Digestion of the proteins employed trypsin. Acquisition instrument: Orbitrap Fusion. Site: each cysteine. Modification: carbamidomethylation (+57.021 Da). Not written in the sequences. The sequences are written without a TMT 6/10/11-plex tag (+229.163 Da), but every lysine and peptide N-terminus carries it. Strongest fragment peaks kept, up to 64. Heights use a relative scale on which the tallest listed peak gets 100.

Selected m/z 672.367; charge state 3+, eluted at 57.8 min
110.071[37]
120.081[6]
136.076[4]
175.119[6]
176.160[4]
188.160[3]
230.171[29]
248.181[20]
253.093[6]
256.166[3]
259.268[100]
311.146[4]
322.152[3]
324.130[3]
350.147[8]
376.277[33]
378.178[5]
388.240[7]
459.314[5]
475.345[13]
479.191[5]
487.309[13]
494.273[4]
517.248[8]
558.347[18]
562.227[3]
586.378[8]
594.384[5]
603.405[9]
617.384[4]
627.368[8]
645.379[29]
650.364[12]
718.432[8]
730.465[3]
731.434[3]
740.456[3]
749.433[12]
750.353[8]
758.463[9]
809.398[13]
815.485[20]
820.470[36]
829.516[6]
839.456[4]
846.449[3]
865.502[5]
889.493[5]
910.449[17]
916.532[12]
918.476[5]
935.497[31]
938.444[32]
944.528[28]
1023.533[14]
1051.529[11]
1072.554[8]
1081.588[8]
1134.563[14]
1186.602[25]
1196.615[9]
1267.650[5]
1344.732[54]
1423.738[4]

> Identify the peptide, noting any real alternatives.
GTVASLGEHNAVGVVYGR
Assignment confidence: very strong, 99%

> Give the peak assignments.
imm H 110.071, imm Y 136.076, y1 175.119, intact tag 230.171, internal VGV 256.166, internal GEH 324.130, y3-NH3 378.178, b2 388.240, a3 459.314, b3 487.309, y4 494.273, b4 558.347, a5 617.384, b5-H2O 627.368, b5 645.379, y6 650.364, a6 730.465, b6-H2O 740.456, y7 749.433, b6 758.463, b7 815.485, y8 820.470, a8 916.532, b8 944.528, b9 1081.588

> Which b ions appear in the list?
b2, b3, b4, b5, b6, b7, b8 and b9.